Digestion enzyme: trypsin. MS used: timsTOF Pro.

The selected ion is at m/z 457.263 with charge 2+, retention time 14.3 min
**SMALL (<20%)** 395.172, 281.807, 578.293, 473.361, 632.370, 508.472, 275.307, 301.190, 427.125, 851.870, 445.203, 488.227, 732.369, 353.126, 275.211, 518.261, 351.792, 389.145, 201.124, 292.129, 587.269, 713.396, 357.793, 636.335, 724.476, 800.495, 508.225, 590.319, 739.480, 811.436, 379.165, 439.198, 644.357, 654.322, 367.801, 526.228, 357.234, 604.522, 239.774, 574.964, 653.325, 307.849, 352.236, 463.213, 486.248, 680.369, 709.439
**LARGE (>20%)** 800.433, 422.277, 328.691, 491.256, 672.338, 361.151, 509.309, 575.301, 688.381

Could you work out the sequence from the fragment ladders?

In neutral form, the 2+ precursor at m/z 457.263 has a mass of 912.511 Da.

y-ion series, C-terminus onward, starting at 19.018 (water plus a proton):
y2 275.211: +256.193 = possibly K + K
y3 422.277: +147.066 = F
y4 509.309: +87.032 = S
y6 713.396: +204.087 = perhaps F + G (order unknown)
y7 800.433: +87.037 = S
From the last y ion to the whole peptide (MH+): 113.09 = L/I

From these steps alone: LS<gap 204.087>SF<gap 256.193>. Leu and Ile weigh the same, so both are written L.

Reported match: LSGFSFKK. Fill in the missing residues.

204.087: GF, 204.090 by calculation
256.193: KK, 256.190 by calculation
The whole peptide comes to 912.507 Da, against 912.511 measured.

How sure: 0.99
Identified fragments:
ion	m/z
b2	201.124
y2	275.211
int(SGF)	292.129
y5(2+)	328.691
y3	422.277
int(GFSF)	439.198
y4	509.309
y6	713.396
y7	800.433